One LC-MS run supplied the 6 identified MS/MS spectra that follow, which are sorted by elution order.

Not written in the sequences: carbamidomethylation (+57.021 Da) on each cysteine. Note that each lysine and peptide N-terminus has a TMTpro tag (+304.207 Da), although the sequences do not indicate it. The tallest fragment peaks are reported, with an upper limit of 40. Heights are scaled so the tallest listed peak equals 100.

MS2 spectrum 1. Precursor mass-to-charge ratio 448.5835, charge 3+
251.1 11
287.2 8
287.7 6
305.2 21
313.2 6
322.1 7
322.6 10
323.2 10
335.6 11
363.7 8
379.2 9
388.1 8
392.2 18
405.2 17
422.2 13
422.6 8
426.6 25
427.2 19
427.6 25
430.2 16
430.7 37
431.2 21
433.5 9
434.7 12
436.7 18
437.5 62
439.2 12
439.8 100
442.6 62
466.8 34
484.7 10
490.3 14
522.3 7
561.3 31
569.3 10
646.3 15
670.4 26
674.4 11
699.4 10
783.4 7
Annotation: {"y5++": 335.6, "b5-H2O++": 379.2, "b5++": 388.1, "y6++": 392.2, "y3-H2O": 422.2, "parent-H2O+++": 442.6, "b2": 490.3, "b3": 561.3, "y4": 569.3, "y5": 670.4, "b4": 674.4, "y6": 783.4}
Call: NAALTEQHR, secure
Monoisotopic mass: 1342.7278 Da
Share of listed intensity explained: 29%
Cleavages seen: 4 of 8
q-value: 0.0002
Organism: Streptomyces formicae
Order not fixed by the main ion series: N1-A2, E6-R9

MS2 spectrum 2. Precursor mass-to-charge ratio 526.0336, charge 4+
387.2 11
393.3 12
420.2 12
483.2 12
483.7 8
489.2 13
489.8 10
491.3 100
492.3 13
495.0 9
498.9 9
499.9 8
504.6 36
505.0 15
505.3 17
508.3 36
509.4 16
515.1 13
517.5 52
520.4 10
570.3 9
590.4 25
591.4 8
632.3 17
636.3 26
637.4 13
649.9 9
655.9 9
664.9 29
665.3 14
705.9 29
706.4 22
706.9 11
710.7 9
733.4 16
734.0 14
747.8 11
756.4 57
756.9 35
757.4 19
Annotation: {"y3": 393.3, "b2": 491.3, "b2 isotope": 492.3, "y13+++": 504.6, "y4": 508.3, "y4 isotope": 509.4, "b7++": 517.5, "b3": 590.4, "b3 isotope": 591.4, "y5": 636.3, "y5 isotope": 637.4, "b10++": 664.9, "y12++": 705.9, "b11++": 733.4, "y13++": 756.4}
Call: SVVTGERPPTHQDAFR, secure
Monoisotopic mass: 2100.1037 Da
Share of listed intensity explained: 59%
Cleavages seen: 8 of 15
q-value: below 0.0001
Organism: Streptomyces formicae
Order not fixed by the main ion series: S1-V2, G5-R7, P8-T10, A14-R16

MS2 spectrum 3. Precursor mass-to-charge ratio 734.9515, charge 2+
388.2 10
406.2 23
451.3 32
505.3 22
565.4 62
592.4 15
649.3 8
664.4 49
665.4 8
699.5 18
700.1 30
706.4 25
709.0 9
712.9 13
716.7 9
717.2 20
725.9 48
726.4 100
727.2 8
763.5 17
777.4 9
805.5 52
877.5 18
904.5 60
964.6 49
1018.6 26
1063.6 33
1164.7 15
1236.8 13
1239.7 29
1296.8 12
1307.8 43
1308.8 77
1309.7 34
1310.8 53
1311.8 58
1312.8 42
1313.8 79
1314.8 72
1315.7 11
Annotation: {"b1": 406.2, "y1": 451.3, "b2": 505.3, "y2": 565.4, "b3": 592.4, "y3": 664.4, "y3 isotope": 665.4, "b4": 706.4, "parent-H2O++": 726.4, "y4": 763.5, "a5": 777.4, "b5": 805.5, "y5": 877.5, "b6": 904.5, "y6": 964.6, "b7": 1018.6, "y7": 1063.6}
Call: TVSNVVNK, secure
Monoisotopic mass: 1467.8906 Da
Share of listed intensity explained: 46%
Cleavages seen: 7 of 7
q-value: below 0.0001
Organism: Streptomyces formicae
Order not fixed by the main ion series: none

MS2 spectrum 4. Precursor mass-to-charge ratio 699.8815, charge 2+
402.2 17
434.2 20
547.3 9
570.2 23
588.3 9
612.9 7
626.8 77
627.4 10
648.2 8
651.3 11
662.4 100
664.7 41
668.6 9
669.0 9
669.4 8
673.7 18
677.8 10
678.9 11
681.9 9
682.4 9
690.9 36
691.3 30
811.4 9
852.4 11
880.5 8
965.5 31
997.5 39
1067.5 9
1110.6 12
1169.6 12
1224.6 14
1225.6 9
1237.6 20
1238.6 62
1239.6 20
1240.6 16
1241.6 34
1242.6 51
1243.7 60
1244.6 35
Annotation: {"y3": 402.2, "b1": 434.2, "b2": 547.3, "y5-H2O": 570.2, "y5": 588.3, "b8++": 612.9, "b3": 648.2, "parent-H2O++": 690.9, "b4": 811.4, "y7": 852.4, "y8": 965.5, "b6": 997.5, "b7": 1110.6, "b8": 1224.6, "b8 isotope": 1225.6}
Call: ELTYGELNR, secure
Monoisotopic mass: 1397.7475 Da
Share of listed intensity explained: 27%
Cleavages seen: 7 of 8
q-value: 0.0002
Organism: Streptomyces formicae
Order not fixed by the main ion series: G5-E6

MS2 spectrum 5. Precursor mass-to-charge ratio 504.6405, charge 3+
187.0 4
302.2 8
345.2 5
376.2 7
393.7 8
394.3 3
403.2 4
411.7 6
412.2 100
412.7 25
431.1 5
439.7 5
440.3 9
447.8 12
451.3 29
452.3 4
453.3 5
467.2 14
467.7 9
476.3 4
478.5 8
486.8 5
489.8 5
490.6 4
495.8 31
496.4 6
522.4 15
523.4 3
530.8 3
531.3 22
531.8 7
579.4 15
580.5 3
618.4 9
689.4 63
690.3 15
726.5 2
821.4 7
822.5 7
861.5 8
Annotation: {"b4++": 345.2, "b5++": 393.7, "y5++": 412.2, "y6++": 447.8, "y1": 451.3, "y1 isotope": 452.3, "b6++": 467.2, "b7-H2O++": 486.8, "b7++": 495.8, "y2": 522.4, "y2 isotope": 523.4, "b8++": 531.3, "y3": 579.4, "y3 isotope": 580.5, "b3": 618.4, "b4": 689.4, "b4 isotope": 690.3, "y4": 726.5}
Call: DVVAPFGAK, secure
Monoisotopic mass: 1510.9005 Da
Share of listed intensity explained: 71%
Cleavages seen: 6 of 8
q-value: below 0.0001
Order not fixed by the main ion series: D1-V3

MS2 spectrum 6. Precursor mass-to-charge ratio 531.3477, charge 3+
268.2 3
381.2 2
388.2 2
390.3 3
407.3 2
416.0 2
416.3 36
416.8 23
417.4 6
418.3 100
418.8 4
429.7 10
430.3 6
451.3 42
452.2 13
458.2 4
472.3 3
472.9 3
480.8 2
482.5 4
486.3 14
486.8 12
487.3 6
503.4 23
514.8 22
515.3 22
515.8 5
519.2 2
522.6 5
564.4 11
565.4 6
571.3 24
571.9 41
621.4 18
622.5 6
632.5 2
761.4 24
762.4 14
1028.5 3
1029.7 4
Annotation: {"b4++": 381.2, "y5++": 416.3, "b5++": 429.7, "y1": 451.3, "y1 isotope": 452.2, "y6++": 480.8, "b6++": 486.3, "b7++": 514.8, "b2": 519.2, "y2": 564.4, "b8++": 571.3, "y3": 621.4, "y3 isotope": 622.5, "b3": 632.5, "b4": 761.4, "b4 isotope": 762.4, "b7": 1028.5}
Call: TILEPLGLK, secure
Monoisotopic mass: 1591.0206 Da
Share of listed intensity explained: 46%
Cleavages seen: 7 of 8
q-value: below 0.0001
Organism: Streptomyces formicae
Order not fixed by the main ion series: T1-I2

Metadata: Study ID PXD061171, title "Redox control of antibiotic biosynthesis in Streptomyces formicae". Sample source (organism): Streptomyces formicae. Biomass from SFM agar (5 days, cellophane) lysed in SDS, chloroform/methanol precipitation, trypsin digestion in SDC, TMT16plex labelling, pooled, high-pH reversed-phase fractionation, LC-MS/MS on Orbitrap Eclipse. Recorded for this sample: material: whole-cell biomass; medium: SFM agar; time: 5 days growth. Peptides were generated by digestion with trypsin. Measured on Orbitrap Eclipse (CID). Fragment m/z values are accurate only to about 0.5.